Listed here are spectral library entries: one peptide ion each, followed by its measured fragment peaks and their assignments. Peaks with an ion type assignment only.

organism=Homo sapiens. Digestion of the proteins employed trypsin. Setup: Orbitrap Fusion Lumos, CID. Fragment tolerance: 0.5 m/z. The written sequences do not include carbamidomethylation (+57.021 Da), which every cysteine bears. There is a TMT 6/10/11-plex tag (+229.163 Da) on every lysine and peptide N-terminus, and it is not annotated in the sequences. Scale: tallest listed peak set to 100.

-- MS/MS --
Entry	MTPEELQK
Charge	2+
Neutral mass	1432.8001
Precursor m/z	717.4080
mass | Abundance | Annotation
--- | --- | ---
333.2 | 10 | a1
361.2 | 27 | b1
376.3 | 21 | y1
434.3 | 9 | a2
462.3 | 40 | b2
504.3 | 14 | y2
617.4 | 24 | y3
688.4 | 12 | b4
708.6 | 41 | parent-18(2+)
746.5 | 15 | y4
817.4 | 24 | b5
930.5 | 11 | b6
972.6 | 100 | y6
1058.5 | 15 | b7
1073.6 | 39 | y7
Chance of being right: 99%

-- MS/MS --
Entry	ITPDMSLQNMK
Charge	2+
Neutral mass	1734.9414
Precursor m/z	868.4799
mass | Abundance | Annotation
--- | --- | ---
315.2 | 24 | a1
343.2 | 50 | b1
376.3 | 30 | y1
444.3 | 60 | b2
445.3 | 23 | b2 iso1
507.3 | 18 | y2
621.4 | 33 | y3
622.3 | 17 | y3 iso1
656.4 | 100 | b4
697.7 | 17 | y10(2+)
749.4 | 29 | y4
787.4 | 16 | b5
949.6 | 23 | y6
1080.6 | 78 | y7
1292.6 | 63 | y9
1393.7 | 42 | y10
Chance of being right: 99%

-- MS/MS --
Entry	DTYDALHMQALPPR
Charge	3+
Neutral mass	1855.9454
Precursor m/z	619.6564
mass | Abundance | Annotation
--- | --- | ---
352.1 | 5 | y3-17
369.2 | 64 | y3
370.2 | 5 | y3 iso1
475.3 | 56 | y8(2+)
482.3 | 23 | y4
514.4 | 4 | b7-18(2+)
523.3 | 100 | b7(2+)
553.3 | 39 | y5
567.4 | 33 | y10(2+)
581.2 | 5 | a3
613.7 | 7 | parent-18(3+)
652.9 | 56 | b9(2+)
664.4 | 5 | y6-17
681.4 | 63 | y6
682.3 | 6 | y6 iso1
688.4 | 98 | b10(2+)
724.3 | 48 | b4
725.4 | 6 | b4 iso1
744.8 | 60 | b11(2+)
795.3 | 27 | b5
812.4 | 77 | y7
813.4 | 10 | y7 iso1
880.4 | 6 | a6
908.4 | 86 | b6
909.4 | 16 | b6 iso1
949.5 | 12 | y8
1045.5 | 7 | b7
Chance of being right: 99%

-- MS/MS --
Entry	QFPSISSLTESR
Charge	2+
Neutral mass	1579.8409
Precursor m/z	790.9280
mass | Abundance | Annotation
--- | --- | ---
262.2 | 12 | y2
330.2 | 10 | a1
358.2 | 38 | b1
477.3 | 16 | a2
505.3 | 69 | b2
506.4 | 17 | b2 iso1
689.4 | 9 | b4
779.2 | 19 | y7
782.0 | 39 | parent-18(2+)
875.5 | 18 | y8-17
1076.5 | 100 | y10
1077.5 | 8 | y10 iso1
1089.7 | 10 | b8
1223.6 | 51 | y11
1319.6 | 31 | b10
Chance of being right: 99%

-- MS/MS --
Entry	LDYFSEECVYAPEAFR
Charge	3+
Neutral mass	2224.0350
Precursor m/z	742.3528
mass | Abundance | Annotation
--- | --- | ---
504.2 | 18 | y4-18
557.1 | 16 | y9(2+)
619.3 | 87 | y5
620.3 | 47 | y5 iso1
637.6 | 31 | b8(2+)
686.7 | 18 | b9(2+)
690.4 | 44 | y6
768.7 | 100 | b10(2+)
803.8 | 29 | b11(2+)
853.4 | 69 | y7
917.0 | 12 | b13(2+)
952.6 | 14 | b14(2+) or y8
1026.5 | 7 | b15(2+)
1113.5 | 9 | b7
Chance of being right: 99%